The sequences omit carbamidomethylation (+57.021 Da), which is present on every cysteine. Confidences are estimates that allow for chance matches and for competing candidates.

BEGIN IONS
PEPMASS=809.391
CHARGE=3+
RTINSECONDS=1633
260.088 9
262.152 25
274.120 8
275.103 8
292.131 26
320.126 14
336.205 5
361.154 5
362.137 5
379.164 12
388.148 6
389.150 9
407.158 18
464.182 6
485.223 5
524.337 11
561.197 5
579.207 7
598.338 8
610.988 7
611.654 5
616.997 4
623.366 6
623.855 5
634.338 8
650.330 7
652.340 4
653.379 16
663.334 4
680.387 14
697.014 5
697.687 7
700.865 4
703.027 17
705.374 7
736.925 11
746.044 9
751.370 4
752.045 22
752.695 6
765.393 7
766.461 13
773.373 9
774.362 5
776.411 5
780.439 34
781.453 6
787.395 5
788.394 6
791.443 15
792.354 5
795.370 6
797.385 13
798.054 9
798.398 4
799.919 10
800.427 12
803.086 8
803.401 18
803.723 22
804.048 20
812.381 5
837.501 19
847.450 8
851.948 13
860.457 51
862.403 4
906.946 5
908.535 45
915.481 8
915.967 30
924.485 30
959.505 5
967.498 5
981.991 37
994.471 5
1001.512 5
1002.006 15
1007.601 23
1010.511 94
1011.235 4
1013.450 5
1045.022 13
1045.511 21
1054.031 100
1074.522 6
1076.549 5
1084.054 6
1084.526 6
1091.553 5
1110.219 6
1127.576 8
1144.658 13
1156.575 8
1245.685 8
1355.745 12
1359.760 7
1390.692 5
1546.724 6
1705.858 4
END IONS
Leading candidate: N[+0.9840]GFSGDQCSLNTHVAAIEHIVR
Chance of being right: 95%
Next best: none
Elemental formula: C102H160N32O35S; Theoretical neutral mass: 2425.1445 Da; Share of listed intensity explained: 65%; Cleavages seen: 17 of 21; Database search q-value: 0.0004; Protein match: NADP oxidoreductase, coenzyme F420-dependent (MXAN_2154, Q1DAE6); Position in protein: 232-253; Protein's organism: Myxococcus xanthus; Precursor neutral mass: 2425.151 Da; Residues the ladder does not order: N1-G2, H19-R22
Labelled peaks: 1054.03 = y19++, 1010.51 = y18++, 860.46 = y15++, 908.54 = y8, 981.99 = y17++, 780.44 = y14++, 915.97 = y16-NH3++, 924.49 = y16++, 292.13 = a3, 1007.60 = y9, 752.05 = y20+++, 803.72 = prec-NH3+++, 1045.51 = y19-NH3++, 837.50 = y7, 407.16 = b4, 803.40 = prec-H2O+++, 653.38 = y5, 1002.01 = y18-NH3++, 320.13 = b3, 680.39 = y12++, 851.95 = y15-NH3++, 1045.02 = y19-H2O++, 1144.66 = y10, 766.46 = y6, 379.16 = a4, 736.93 = y13++, 524.34 = y4, 389.15 = b4-H2O, 260.09 = internal SGD, 915.48 = y16-H2O++, 1127.58 = y20++, 579.21 = b6, 1359.76 = y12, 388.15 = internal SGDQ, 623.37 = y11++, 464.18 = b5, 561.20 = b6-H2O, 361.15 = internal CSL, 1001.51 = y18-H2O++

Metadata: The sample was sourced from Myxococcus xanthus DK 1622. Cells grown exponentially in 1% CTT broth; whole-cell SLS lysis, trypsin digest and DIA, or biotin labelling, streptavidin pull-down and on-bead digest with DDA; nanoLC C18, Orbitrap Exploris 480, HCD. Sample conditions: strain: DK1622 background; material: cells. Enzyme used for proteolysis: trypsin. MS instrument: Orbitrap Exploris 480 | fragmentation: HCD.